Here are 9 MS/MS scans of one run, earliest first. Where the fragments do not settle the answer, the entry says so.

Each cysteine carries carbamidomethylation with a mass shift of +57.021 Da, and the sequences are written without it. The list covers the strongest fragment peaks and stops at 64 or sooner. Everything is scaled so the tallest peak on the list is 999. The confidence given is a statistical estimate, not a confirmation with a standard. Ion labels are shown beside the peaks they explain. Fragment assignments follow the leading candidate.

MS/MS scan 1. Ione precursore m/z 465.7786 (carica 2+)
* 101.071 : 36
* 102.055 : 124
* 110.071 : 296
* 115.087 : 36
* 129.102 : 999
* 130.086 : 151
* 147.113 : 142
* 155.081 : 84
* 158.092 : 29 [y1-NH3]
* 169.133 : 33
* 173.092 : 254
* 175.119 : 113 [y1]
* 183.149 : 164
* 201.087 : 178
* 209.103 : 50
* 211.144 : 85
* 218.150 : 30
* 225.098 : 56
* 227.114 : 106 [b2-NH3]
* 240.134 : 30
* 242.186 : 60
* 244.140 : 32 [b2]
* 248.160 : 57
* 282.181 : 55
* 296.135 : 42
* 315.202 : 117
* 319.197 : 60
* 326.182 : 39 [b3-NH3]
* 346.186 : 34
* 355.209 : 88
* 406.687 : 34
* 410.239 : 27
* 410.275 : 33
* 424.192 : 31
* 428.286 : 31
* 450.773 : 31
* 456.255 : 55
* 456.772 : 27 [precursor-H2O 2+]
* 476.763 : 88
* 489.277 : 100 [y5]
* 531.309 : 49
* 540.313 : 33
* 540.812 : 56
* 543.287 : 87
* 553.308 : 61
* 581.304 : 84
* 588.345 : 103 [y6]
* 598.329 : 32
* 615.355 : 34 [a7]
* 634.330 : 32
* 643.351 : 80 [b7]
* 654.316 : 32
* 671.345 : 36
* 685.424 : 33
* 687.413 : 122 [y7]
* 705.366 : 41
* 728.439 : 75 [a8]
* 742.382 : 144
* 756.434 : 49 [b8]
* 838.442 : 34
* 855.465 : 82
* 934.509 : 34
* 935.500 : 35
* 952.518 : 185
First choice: SRVVGGSLR (prob. 0.90)
Theoretical neutral mass: 929.5407 Da
Intensity explained: 16%
Residues whose order the peaks leave open: S1-R2, G5-S7
Likely also present: GHHEAEIKPLAQSHATK (4+), giving 147.113 y1, 248.160 y2, 319.197 y3, 456.255 y4, 543.287 y5, 671.345 y6, 742.382 y7, 855.465 y8, 952.518 y9

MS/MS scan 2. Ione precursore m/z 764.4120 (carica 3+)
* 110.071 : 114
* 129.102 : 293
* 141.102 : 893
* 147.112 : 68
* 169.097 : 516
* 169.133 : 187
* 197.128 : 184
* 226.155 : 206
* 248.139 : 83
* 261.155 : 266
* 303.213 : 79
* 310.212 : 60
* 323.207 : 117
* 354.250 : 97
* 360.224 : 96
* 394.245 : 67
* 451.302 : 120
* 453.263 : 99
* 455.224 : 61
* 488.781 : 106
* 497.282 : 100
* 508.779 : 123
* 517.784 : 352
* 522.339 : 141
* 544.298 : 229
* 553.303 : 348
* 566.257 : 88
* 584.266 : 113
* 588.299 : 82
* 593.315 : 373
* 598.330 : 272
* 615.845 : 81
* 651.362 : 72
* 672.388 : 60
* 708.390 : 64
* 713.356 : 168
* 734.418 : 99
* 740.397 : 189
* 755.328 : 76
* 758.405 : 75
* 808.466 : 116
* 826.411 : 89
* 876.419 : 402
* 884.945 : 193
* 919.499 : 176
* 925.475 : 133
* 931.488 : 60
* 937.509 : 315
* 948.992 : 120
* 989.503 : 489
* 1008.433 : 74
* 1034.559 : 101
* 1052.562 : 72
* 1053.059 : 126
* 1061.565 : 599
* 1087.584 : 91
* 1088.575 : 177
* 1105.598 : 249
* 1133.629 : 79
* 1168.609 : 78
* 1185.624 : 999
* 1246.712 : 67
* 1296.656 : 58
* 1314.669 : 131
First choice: no peptide assigned

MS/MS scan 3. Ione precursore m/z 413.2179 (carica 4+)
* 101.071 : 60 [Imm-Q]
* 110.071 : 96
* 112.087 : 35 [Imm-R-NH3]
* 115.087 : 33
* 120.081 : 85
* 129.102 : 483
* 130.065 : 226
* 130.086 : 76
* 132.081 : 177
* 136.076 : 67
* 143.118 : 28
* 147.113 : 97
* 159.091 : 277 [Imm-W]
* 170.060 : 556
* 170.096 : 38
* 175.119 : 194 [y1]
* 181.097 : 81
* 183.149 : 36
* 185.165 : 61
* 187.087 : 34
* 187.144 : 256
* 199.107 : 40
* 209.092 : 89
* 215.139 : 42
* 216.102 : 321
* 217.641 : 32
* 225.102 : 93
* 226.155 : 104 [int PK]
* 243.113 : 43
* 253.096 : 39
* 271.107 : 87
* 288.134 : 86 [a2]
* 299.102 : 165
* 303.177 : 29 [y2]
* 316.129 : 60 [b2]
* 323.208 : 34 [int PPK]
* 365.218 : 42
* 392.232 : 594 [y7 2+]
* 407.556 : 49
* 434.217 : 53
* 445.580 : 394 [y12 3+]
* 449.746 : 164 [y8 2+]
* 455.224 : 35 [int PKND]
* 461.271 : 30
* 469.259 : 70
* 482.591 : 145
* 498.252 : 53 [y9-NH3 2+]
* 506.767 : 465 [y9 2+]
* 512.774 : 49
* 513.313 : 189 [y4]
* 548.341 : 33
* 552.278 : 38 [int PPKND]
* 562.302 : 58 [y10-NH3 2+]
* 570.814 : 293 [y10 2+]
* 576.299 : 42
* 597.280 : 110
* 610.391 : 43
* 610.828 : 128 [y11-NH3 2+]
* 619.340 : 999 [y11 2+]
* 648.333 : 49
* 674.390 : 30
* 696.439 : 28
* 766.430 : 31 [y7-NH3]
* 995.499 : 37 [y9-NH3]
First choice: WEPPKNDGGRPIQR (prob. 0.99)
Theoretical neutral mass: 1648.8434 Da
Intensity explained: 51%
Residues whose order the peaks leave open: W1-E2, G8-R10, P11-I12

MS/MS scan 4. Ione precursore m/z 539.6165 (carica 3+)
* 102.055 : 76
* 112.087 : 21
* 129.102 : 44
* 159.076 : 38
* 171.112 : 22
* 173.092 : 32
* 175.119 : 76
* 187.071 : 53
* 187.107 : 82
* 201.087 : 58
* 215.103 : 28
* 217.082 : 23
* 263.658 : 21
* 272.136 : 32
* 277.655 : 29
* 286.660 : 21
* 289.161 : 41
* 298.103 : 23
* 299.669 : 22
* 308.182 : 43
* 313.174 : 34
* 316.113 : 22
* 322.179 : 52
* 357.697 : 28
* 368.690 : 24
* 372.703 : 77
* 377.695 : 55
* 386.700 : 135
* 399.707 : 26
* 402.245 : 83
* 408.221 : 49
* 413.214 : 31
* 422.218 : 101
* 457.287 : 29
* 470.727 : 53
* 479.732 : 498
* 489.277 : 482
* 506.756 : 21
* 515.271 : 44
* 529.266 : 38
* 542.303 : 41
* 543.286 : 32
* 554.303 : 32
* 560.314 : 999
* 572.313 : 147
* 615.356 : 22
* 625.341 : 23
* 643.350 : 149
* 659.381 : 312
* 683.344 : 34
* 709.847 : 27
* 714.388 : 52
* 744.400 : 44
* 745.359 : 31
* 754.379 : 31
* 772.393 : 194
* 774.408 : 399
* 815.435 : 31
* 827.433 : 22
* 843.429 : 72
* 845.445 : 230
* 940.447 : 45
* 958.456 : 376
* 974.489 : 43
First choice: no reliable match

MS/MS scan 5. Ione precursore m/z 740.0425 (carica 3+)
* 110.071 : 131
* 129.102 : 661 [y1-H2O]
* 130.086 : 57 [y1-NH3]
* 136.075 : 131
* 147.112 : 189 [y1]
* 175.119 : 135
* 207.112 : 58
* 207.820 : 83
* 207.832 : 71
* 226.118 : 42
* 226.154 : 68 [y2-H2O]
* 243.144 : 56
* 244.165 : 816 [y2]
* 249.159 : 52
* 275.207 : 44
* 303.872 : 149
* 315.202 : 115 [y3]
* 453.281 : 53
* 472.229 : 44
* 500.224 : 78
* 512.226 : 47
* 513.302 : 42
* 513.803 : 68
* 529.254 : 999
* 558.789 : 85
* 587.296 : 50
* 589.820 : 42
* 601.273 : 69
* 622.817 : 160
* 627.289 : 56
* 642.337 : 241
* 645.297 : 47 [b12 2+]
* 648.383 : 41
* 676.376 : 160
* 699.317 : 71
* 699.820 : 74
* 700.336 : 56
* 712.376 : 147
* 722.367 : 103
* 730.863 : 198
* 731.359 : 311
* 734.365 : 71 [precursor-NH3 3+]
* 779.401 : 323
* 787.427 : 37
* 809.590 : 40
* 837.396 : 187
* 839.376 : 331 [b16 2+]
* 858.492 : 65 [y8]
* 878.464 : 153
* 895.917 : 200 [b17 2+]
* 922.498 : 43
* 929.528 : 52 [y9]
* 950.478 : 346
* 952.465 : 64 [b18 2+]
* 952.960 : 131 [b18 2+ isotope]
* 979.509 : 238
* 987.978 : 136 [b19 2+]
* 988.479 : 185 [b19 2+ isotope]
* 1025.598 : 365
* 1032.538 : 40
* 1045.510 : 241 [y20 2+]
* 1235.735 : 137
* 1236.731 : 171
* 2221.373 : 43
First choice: KGETSRTPCGSQASTEILAPK (prob. 0.90)
Theoretical neutral mass: 2217.1059 Da
Intensity explained: 35%
Residues whose order the peaks leave open: G2-Q12, S14-E16

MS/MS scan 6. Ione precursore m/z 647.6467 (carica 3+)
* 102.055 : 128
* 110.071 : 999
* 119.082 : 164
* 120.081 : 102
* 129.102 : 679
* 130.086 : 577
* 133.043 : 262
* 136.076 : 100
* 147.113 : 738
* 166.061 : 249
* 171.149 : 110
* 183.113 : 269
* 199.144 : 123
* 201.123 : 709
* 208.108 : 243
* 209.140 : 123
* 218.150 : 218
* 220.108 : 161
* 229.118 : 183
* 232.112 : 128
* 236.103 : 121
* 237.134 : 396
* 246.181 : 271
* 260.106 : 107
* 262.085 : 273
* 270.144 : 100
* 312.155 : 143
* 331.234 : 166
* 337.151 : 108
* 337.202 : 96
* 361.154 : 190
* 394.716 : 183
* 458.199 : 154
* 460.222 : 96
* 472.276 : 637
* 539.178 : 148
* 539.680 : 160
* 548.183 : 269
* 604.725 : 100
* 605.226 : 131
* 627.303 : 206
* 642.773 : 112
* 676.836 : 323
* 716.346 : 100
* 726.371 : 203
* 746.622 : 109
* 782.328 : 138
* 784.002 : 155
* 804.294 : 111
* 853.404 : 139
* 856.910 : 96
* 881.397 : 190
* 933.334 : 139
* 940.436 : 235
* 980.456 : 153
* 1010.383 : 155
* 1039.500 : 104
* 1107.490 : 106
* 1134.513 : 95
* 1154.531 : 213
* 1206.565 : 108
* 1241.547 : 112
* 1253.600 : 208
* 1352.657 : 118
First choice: not identified

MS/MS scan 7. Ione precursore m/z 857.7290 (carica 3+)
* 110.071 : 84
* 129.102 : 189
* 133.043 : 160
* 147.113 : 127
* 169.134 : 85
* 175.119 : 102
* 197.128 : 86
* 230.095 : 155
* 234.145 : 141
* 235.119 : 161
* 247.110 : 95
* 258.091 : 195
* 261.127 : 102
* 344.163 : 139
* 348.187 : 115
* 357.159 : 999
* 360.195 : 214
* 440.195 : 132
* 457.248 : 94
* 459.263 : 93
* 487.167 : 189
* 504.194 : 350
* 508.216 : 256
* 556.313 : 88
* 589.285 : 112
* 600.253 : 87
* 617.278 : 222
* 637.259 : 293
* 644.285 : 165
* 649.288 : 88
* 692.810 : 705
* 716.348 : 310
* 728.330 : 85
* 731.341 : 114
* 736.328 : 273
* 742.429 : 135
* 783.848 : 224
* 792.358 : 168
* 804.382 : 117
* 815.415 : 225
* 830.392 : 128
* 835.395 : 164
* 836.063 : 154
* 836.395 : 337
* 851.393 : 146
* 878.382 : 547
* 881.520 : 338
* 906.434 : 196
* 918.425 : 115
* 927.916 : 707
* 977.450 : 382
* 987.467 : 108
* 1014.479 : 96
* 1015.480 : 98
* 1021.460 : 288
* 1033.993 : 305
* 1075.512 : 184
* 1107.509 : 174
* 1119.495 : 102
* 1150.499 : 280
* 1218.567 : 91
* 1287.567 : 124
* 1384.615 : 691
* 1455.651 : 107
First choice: no confident match

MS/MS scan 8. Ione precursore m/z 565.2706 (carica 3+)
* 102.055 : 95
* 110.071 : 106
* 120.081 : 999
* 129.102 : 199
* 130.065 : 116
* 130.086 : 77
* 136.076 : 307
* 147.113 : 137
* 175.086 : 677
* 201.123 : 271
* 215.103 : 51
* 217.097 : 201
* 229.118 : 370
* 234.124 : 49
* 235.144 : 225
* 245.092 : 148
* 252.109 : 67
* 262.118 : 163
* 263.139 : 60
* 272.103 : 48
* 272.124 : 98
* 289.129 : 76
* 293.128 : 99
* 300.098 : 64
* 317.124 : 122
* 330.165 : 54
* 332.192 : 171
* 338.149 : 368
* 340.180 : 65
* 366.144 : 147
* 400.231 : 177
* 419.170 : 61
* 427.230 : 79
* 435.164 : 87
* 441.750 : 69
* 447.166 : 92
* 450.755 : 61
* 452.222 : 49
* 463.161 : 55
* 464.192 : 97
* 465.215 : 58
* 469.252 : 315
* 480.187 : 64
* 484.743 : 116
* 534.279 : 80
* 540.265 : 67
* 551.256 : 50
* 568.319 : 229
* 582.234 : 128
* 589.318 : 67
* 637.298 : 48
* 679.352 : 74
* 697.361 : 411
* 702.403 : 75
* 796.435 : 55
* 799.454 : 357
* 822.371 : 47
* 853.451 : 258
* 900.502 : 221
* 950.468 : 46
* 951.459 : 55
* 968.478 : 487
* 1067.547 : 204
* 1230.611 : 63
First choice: unknown

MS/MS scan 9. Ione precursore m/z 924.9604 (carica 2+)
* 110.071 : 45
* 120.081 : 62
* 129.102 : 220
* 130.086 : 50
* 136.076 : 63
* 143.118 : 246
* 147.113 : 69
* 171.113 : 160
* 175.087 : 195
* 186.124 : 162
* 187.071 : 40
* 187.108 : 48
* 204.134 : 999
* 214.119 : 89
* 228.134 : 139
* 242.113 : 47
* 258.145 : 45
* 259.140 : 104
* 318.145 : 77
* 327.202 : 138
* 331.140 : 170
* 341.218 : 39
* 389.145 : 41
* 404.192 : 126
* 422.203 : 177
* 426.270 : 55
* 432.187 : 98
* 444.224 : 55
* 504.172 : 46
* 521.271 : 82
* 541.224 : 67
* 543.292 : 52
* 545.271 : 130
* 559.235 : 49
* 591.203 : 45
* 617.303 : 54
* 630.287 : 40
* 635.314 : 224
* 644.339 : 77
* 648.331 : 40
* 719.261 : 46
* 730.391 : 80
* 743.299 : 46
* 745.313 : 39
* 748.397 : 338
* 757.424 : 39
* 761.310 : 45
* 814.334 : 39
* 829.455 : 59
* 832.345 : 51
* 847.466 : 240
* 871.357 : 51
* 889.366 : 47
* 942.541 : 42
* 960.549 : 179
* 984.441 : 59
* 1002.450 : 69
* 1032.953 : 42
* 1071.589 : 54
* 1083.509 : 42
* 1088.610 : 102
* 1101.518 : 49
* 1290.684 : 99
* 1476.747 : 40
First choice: unknown

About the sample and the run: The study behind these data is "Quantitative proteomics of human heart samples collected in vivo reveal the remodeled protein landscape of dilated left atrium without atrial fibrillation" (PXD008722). Biological source: Homo sapiens. The proteins underwent trypsin digestion. Data were collected with HCD fragmentation on Q Exactive.